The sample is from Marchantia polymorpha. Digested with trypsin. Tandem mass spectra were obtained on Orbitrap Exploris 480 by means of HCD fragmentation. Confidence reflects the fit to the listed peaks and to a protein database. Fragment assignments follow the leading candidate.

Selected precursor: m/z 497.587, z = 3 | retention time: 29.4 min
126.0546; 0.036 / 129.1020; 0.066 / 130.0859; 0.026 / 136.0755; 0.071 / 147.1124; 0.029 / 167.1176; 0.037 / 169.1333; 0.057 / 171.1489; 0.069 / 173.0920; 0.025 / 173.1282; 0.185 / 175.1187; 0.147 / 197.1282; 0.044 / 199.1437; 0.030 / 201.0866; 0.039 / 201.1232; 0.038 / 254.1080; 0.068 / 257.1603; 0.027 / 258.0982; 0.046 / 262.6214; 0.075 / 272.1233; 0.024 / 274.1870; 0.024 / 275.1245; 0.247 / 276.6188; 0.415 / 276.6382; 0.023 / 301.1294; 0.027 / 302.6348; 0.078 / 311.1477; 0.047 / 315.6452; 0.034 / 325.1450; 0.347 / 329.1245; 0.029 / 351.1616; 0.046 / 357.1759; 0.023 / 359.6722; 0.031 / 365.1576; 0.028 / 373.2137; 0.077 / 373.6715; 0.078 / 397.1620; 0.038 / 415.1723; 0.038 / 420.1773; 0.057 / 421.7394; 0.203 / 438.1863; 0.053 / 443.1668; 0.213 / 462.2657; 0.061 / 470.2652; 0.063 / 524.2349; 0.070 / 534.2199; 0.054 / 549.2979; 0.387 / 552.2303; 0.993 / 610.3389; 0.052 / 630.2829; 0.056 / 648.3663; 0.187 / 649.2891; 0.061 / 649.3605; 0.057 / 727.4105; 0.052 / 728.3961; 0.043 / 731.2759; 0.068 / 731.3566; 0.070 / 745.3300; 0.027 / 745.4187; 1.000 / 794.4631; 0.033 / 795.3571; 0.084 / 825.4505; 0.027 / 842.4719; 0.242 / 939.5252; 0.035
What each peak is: 175.1187 [y1]; 274.1870 [y2]; 462.2657 [y4]; 549.2979 [y5]; 648.3663 [y6]; 745.4187 [y7]; 373.2137 [y7++]; 842.4719 [y8]; 421.7394 [y8++]; 939.5252 [y9]; 470.2652 [y9++]; 275.1245 [b2]; 438.1863 [b3]; 552.2303 [b4]; 276.6188 [b4++]; 649.2891 [b5]; 325.1450 [b5++]; 373.6715 [b6++]; 257.1603 [y2-NH3]; 727.4105 [y7-H2O]; 728.3961 [y7-NH3]; 825.4505 [y8-NH3]; 420.1773 [b3-H2O]; 534.2199 [b4-H2O]; 365.1576 [b6-NH3++]; 524.2349 [a4]; 169.1333 [internal PV-CO]; 173.1282 [internal TV-CO]; 197.1282 [internal PV]; 201.1232 [internal TV]; 301.1294 [internal HY]; 415.1723 [internal HYN]; 136.0755 [immonium Y]
Sequences that fit:
  HHYNPPPVSSTVR	very strong
Molecular formula: C66H99N21O19
Explained intensity: 78%
Protein: Methylcrotonoyl-CoA carboxylase subunit alpha, mitochondrial (AXG93_3437s1140, A0A176W0T2)
Protein's organism: Marchantia polymorpha
Termini: one end was not made by the enzyme